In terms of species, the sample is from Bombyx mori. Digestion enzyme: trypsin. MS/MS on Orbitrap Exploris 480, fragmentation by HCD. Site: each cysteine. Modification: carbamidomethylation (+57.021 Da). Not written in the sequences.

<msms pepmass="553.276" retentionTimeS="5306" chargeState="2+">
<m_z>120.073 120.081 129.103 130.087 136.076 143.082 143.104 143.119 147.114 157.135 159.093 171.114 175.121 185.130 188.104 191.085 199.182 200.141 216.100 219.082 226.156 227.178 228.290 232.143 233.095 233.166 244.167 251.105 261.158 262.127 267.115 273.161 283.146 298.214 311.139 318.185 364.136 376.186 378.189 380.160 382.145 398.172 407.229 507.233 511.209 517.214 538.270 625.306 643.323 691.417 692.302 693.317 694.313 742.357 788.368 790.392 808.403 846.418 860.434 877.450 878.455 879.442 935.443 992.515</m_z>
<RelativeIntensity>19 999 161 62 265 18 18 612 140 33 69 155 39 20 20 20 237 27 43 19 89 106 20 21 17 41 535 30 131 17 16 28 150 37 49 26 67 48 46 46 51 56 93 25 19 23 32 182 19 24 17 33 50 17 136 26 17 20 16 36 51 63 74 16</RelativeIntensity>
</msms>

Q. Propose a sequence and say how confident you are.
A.
1. GLFYSMYPK, 99%

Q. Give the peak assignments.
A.
y1 147.114
y2 244.167
y3 407.229
y4 538.270
y5 625.306
y6 788.368
y7 935.443
b2 171.114
b3 318.185
y1-H2O 129.103
y1-NH3 130.087
y2-H2O 226.156
a2 143.119
int(SM-CO) 191.085
int(SM) 219.082
int(YS-H2O) 233.095
int(YS) 251.105
int(FY-CO) 283.146
int(FY) 311.139
int(YSM-H2O) 364.136
int(FYS-H2O) 380.160
int(YSM) 382.145
int(FYS) 398.172
F immonium 120.081
Y immonium 136.076